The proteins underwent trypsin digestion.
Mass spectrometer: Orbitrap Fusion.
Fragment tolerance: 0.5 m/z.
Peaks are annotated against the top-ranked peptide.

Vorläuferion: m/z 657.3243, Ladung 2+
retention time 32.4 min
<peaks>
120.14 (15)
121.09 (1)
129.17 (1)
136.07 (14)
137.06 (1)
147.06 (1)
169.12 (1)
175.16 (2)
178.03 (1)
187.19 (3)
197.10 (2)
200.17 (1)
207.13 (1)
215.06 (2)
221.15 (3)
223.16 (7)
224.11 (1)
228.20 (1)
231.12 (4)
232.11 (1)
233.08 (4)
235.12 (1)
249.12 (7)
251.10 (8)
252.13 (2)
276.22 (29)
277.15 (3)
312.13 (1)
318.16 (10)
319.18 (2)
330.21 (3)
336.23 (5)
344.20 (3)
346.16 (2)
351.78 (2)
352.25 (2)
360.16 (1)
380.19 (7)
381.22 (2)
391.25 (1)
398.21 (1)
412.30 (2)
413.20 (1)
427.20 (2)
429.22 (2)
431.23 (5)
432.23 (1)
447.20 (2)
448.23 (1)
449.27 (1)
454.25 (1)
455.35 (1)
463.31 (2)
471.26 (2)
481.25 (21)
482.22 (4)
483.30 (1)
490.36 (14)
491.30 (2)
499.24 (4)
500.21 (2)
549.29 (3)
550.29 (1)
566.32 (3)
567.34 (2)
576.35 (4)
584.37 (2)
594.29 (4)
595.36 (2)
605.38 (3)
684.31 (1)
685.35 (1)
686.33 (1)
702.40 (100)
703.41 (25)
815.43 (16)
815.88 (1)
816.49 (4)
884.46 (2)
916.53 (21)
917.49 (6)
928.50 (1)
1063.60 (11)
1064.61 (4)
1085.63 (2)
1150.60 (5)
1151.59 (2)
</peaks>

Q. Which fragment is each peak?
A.
* 276.22 = y2+
* 490.36 = y4+
* 605.38 = y5+
* 702.40 = y6+
* 351.78 = y6++
* 815.43 = y7+
* 916.53 = y8+
* 1063.60 = y9+
* 1150.60 = y10+
* 251.10 = b2+
* 499.24 = b4+
* 233.08 = b2-H2O+
* 380.19 = b3-H2O+
* 481.25 = b4-H2O+
* 594.29 = b5-H2O+
* 223.16 = a2+
* 584.37 = a5+
* 120.14 = immonium F
* 381.22 = b3-H2O+ M+1
* 491.30 = y4+ M+1
* 500.21 = b4+ M+1
* 703.41 = y6+ M+1
* 917.49 = y8+ M+1
* 1064.61 = y9+ M+1
* 1151.59 = y10+ M+1

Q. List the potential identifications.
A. YSFTIPDVDTR (prob. 0.99)

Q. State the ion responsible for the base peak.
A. The signal at m/z 702.40 is annotated y6+: the last 6 residues (PDVDTR), charge 1+.

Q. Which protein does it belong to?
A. LTD domain-containing protein (Nmar_0616, A9A383), residues 448 to 458.

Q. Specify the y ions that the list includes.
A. y2, y4, y5, y6, y7, y8, y9 and y10.